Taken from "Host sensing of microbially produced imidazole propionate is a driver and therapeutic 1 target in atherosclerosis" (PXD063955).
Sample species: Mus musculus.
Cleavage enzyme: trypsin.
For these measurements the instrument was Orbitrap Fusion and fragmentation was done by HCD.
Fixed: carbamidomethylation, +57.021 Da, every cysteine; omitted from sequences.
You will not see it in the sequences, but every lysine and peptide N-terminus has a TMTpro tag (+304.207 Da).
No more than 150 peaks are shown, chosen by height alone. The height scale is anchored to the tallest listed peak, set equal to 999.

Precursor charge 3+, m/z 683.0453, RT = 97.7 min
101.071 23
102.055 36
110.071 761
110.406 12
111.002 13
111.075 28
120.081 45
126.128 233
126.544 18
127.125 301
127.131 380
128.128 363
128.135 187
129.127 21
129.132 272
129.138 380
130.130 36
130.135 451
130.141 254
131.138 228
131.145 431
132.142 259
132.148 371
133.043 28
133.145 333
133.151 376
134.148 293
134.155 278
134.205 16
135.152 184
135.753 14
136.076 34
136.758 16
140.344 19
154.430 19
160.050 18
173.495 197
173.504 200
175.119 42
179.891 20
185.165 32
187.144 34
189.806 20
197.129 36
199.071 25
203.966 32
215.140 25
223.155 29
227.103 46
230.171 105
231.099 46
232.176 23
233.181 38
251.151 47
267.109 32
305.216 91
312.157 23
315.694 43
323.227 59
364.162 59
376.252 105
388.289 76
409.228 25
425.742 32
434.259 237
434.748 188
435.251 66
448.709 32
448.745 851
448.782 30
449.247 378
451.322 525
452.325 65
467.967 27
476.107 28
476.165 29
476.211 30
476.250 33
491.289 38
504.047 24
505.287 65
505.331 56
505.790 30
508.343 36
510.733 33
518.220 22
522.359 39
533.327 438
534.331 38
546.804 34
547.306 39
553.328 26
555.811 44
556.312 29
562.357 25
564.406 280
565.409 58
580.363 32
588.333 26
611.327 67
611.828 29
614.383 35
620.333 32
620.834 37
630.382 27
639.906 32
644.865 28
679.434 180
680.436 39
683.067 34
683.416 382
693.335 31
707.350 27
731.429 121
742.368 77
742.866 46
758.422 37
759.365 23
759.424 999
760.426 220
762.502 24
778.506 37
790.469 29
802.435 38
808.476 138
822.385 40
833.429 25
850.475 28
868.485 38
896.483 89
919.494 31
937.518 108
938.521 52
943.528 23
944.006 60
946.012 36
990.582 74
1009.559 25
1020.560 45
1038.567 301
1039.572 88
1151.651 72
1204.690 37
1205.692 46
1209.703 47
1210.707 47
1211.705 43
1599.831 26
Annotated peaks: 451.322 [y1 +K], 564.406 [y2 +L], 679.434 [y3 +D], 808.476 [y4 +E], 937.518 [y5 +E], 1038.567 [y6 +T], 1151.651 [y7 +I], 644.865 [y8^2 +H], 434.259 [b1 +E], 533.327 [b2 +V], 630.382 [b3 +P], 759.424 [b4 +E], 896.483 [b5 +H], 448.745 [b5^2], 1009.559 [b6 +I], 505.287 [b6^2], 555.811 [b7^2 +T], 620.333 [b8^2 +E], 742.368 [b10^2 +ED], 790.469 [y4-H2O], 1020.560 [y6-H2O], 546.804 [b7-H2O^2], 611.327 [b8-H2O^2], 505.331 [a2], 731.429 [a4], 868.485 [a5], 187.144 [internal-IT-CO], 197.129 [internal-VP], 215.140 [internal-IT], 223.155 [internal-HI-CO], 227.103 [internal-PE], 231.099 [internal-TE], 251.151 [internal-HI], 267.109 [internal-EH], 364.162 [internal-PEH], 102.055 [immonium E], 110.071 [immonium H], 305.216 [tag ion], 126.128 [tag reporter], 127.125 [tag reporter], 127.131 [tag reporter], 128.128 [tag reporter], 128.135 [tag reporter], 129.127 [tag reporter], 129.132 [tag reporter], 129.138 [tag reporter], 130.130 [tag reporter], 130.135 [tag reporter], 130.141 [tag reporter], 131.138 [tag reporter], 131.145 [tag reporter], 132.142 [tag reporter], 132.148 [tag reporter], 133.145 [tag reporter], 133.151 [tag reporter], 134.148 [tag reporter], 134.155 [tag reporter], 135.152 [tag reporter], 111.075 [immonium H 13C], 449.247 [b5^2 13C], 452.325 [y1 13C], 505.790 [b6^2 13C], 534.331 [b2 13C], 547.306 [b7-H2O^2 13C], 556.312 [b7^2 13C], 565.409 [y2 13C], 611.828 [b8-H2O^2 13C], 620.834 [b8^2 13C], 680.436 [y3 13C], 742.866 [b10^2 13C], 760.426 [b4 13C], 938.521 [y5 13C], 1039.572 [y6 13C]
Possible peptides:
1. EVPEHITEEDLK, probability 0.99
PTMs: only the fixed ones
Monoisotopic mass: 2046.1130 Da
Backbone bonds with an ion: 11 of 11
From protein: tRNA methyltransferase 10 homolog C (Trmt10c, Q3UFY8)
Taxon: Mus musculus
Stretches of unproven order: none